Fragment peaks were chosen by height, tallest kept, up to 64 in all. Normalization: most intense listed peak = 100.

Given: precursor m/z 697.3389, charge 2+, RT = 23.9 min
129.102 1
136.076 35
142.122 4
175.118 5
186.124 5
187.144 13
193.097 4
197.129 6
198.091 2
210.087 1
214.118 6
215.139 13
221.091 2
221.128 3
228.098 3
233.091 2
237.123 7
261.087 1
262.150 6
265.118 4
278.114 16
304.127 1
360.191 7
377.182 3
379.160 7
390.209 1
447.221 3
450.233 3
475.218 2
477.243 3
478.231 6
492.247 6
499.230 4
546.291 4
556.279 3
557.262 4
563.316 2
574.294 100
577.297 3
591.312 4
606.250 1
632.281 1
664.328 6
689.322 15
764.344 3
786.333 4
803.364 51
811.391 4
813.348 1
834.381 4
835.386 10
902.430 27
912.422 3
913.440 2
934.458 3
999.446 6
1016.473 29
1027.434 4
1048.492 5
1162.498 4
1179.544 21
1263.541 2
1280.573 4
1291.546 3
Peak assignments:
mz,ion
175.118,y1
262.150,y2
390.209,y3
477.243,y4
574.294,y5
689.322,y6
803.364,y7
902.430,y8
1016.473,y9
1179.544,y10
1280.573,y11
215.139,b2
492.247,b4
591.312,b5
556.279,y5-H2O
557.262,y5-NH3
786.333,y7-NH3
999.446,y9-NH3
632.281,y11-NH3++
197.129,b2-H2O
360.191,b3-H2O
475.218,b4-NH3
187.144,a2
563.316,a5
186.124,internal-NV-CO
214.118,internal-NV
237.123,internal-TY-CO
265.118,internal-TY
278.114,internal-YN
377.182,internal-YNV
379.160,internal-TYN
478.231,internal-TYNV
136.076,immonium Y
Possible sequences: {"ITYNVNDPSQSR": 0.99}
Modified residues: none
Molecular formula: C58H92N18O22
Theoretical neutral mass: 1392.6634 Da
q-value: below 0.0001
Protein: Endocytosis protein 3 (SMACR_01000, A0A8S8ZLS1)
Protein's organism: Sordaria macrospora
Precursor neutral mass: 1392.663 Da
Residues the ladder does not order: none

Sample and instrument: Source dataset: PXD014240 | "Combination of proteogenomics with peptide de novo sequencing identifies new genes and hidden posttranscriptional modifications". Taxonomy: Sordaria macrospora. The sample: strain: R19027 (wild type); genotype: wild type; genome: PRJNA391581; material: mycelium; time: 7 days; medium: BMM liquid medium; method: trypsin digestion, pH 8. Proteolysis: trypsin.